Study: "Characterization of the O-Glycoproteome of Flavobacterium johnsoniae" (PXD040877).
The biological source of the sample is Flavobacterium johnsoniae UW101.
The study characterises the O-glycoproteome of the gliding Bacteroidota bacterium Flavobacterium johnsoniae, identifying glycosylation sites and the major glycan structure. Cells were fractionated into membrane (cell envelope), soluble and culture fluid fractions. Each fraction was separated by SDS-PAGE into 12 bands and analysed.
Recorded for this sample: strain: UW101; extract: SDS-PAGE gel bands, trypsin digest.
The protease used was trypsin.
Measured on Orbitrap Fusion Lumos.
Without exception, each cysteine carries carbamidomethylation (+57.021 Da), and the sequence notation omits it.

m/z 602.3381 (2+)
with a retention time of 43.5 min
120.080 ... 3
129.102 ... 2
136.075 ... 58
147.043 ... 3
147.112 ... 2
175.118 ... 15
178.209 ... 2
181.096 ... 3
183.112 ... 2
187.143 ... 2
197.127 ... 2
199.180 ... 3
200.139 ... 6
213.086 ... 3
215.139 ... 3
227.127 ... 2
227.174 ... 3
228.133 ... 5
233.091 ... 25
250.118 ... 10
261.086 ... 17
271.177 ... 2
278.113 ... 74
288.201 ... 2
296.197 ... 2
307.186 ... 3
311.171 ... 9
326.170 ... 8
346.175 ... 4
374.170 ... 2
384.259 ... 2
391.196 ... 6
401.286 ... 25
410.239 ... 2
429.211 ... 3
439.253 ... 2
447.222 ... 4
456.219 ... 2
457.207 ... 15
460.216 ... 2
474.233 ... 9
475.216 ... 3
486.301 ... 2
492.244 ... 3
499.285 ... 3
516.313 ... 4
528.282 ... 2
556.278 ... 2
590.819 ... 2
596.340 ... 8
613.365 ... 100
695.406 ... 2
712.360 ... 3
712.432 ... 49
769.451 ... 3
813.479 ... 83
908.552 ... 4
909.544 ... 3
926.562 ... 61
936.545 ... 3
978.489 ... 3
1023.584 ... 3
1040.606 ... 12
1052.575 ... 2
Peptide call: YNLTVPDIIR
Estimated probability: 99%
PTMs: none; Calculated mass: 1202.6659 Da; Precursor error: -3.5 ppm; Explained intensity: 85%; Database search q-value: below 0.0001; Protein match: Transporter, hydrophobe/amphiphile efflux-1 (HAE1) family (Fjoh_0907, A5FLI2); Location: 197-206; Organism: Flavobacterium johnsoniae; Measured neutral mass: 1202.662 Da
Peaks accounted for:
  136.075 imm Y
  175.118 y1
  187.143 int(LT-CO)
  197.127 int(VP)
  199.180 int(II-CO)
  200.139 int(NL-CO)
  213.086 int(PD)
  215.139 int(LT)
  227.174 int(II)
  228.133 int(NL)
  250.118 a2
  261.086 b2-NH3
  271.177 y2-NH3
  278.113 b2
  288.201 y2
  307.186 y5++
  326.170 int(PDI)
  374.170 b3-NH3
  384.259 y3-NH3
  391.196 b3
  401.286 y3
  439.253 int(PDII)
  474.233 b4-H2O
  475.216 b4-NH3
  492.244 b4
  499.285 y4-NH3
  516.313 y4
  596.340 y5-NH3
  613.365 y5
  695.406 y6-NH3
  712.432 y6
  813.479 y7
  908.552 y8-H2O
  909.544 y8-NH3
  926.562 y8
  1023.584 y9-NH3
  1040.606 y9